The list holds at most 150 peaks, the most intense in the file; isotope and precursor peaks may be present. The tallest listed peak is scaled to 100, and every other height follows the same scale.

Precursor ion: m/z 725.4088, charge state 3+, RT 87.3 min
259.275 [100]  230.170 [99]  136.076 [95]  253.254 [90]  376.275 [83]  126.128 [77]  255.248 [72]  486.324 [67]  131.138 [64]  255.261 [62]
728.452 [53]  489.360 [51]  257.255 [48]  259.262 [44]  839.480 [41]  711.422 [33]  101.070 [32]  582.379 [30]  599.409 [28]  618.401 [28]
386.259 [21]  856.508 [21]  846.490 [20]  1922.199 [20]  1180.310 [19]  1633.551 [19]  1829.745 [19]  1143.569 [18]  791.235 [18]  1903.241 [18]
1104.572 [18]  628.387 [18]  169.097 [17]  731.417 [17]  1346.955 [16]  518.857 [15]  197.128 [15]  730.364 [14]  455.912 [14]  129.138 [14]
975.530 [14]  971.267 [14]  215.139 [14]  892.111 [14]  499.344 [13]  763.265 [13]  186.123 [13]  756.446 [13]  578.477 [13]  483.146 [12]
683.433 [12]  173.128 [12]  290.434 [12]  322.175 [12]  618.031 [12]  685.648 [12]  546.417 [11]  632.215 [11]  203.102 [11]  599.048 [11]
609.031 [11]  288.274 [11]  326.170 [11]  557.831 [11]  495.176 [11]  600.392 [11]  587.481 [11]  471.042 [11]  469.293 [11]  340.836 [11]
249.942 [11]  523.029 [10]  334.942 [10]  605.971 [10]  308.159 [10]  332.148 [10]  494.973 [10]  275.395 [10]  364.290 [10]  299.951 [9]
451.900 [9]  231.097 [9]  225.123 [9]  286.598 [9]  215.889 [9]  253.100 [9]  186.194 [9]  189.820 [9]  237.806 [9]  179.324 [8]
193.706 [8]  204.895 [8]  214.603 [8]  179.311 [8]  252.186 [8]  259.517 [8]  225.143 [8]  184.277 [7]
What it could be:
1. QK[TMT6plex]IEQLTEENNELK[TMT6plex] [99%]
PTMs: a TMT 6/10/11-plex tag on K2 and a TMT 6/10/11-plex tag on K14 | Chemical formula: C88[13C]8H162N22[15N]2O32 | Matched intensity: 37% | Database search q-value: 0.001 | Source protein: c-Myc-binding protein (MGAL_10B092677, A0A8B6GPL4) | Protein positions: 72-85 | Organism: Mytilus galloprovincialis | Neutral mass: 2173.205 Da | Order not shown by the fragments: Q1-K2, L6-T7
Fragment annotation:
* 101.070 = a1
* 126.128 = reporter ion
* 129.138 = reporter ion
* 131.138 = reporter ion
* 230.170 = intact tag
* 376.275 = y1
* 469.293 = b2-NH3
* 486.324 = b2
* 489.360 = y2
* 582.379 = b3-NH3
* 599.409 = b3
* 600.392 = y3-H2O
* 618.401 = y3
* 711.422 = b4-NH3
* 728.452 = b4
* 839.480 = b5-NH3
* 846.490 = y5
* 856.508 = b5
* 975.530 = y6
* 1104.572 = y7

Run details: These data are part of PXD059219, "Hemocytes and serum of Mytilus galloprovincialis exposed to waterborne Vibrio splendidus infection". The sample was sourced from Mytilus galloprovincialis. Recorded for this sample: run type: fraction series; material: hemocytes; tmt mix: 5 control and 5 Vibrio splendidus infected pools; fraction: high pH fraction 3. Proteins were subjected to digestion with trypsin. The instrument used was LTQ Orbitrap Elite.